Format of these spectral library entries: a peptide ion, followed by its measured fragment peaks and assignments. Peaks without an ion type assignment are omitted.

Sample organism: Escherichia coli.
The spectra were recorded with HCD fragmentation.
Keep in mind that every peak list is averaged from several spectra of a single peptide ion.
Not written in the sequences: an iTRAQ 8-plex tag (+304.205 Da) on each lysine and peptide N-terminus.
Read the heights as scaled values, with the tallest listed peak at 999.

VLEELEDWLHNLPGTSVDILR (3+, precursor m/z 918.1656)
102.056 = 88 imm. E
110.073 = 999 imm. H
159.093 = 555 imm. W
175.121 = 242 y1
183.151 = 88 LP-CO internal
211.146 = 70 LP internal
251.152 = 53 LH internal
252.112 = 206 HN internal
259.095 = 142 EE internal
305.212 = 137 whole tag
365.197 = 105 LHN internal
401.291 = 229 y3
404.282 = 327 b1
517.371 = 77 b2
557.261 = 55 PGTSVD internal
646.417 = 83 b3
661.370 = 56 y12++
775.457 = 150 b4
784.920 = 82 b10++
841.941 = 97 b11++
860.496 = 64 y8
888.549 = 56 b5
957.546 = 715 y9
1017.585 = 78 b6
1070.634 = 153 y10
1132.613 = 396 b7
1184.673 = 213 y11
1318.701 = 125 b8
1321.739 = 135 y12
1431.793 = 103 b9
1432.778 = 95 b9 13C
Certainty: confident, 99%

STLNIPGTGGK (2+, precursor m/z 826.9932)
228.136 = 69 LN internal
305.211 = 256 whole tag
370.178 = 30 PGTGG internal
392.244 = 260 b1
451.319 = 228 y1
475.282 = 109 b2-H2O
493.293 = 150 b2
508.339 = 89 y2
565.365 = 90 y3
578.384 = 65 a3
588.367 = 64 b3-H2O
606.378 = 174 b3
666.411 = 43 y4
692.426 = 74 a4
702.410 = 46 b4-H2O
720.421 = 957 b4
723.432 = 62 y5
802.476 = 83 y6-H2O
805.509 = 191 a5
815.495 = 49 b5-H2O
818.482 = 89 prec-NH3++
820.485 = 999 y6
833.505 = 504 b5
933.570 = 70 y7
1047.616 = 54 y8
Certainty: confident, 99%

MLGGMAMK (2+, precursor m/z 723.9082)
104.054 = 295 imm. M
305.211 = 531 whole tag
408.258 = 219 a1
436.254 = 999 b1
451.319 = 689 y1
521.346 = 99 a2
549.339 = 288 b2
582.360 = 155 y2
606.362 = 137 b3
653.401 = 121 y3
663.383 = 245 b4
766.428 = 104 y4-H2O
794.425 = 253 b5
841.463 = 88 y5
865.462 = 278 b6
898.484 = 223 y6
996.501 = 126 b7
1011.569 = 188 y7
Certainty: confident, 99%

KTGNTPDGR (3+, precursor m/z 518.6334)
158.093 = 89 y1-NH3
175.120 = 92 y1
215.115 = 55 y2-NH3
232.142 = 999 y2
305.212 = 51 whole tag
369.259 = 177 b1++
419.784 = 37 b2++
427.196 = 46 y4-NH3
444.223 = 86 y4
505.316 = 90 b4++
512.630 = 30 prec-H2O+++
555.843 = 52 b5++
661.882 = 146 b7++
716.338 = 76 y7
817.386 = 144 y8
Certainty: confident, 99%

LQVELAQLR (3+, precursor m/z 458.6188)
101.072 = 696 imm. Q
102.056 = 255 imm. E
158.094 = 187 y1-NH3
175.120 = 532 y1
271.177 = 113 y2-NH3
288.204 = 149 y2
305.212 = 308 whole tag
313.188 = 107 LAQ internal
390.301 = 140 a1
399.240 = 105 y3-NH3
416.266 = 201 y3
418.297 = 999 b1
487.302 = 495 y4
518.358 = 100 a2
546.357 = 565 b2
600.388 = 484 y5
645.427 = 142 b3
711.417 = 86 y6-H2O
729.432 = 434 y6
828.499 = 155 y7
Certainty: confident, 99%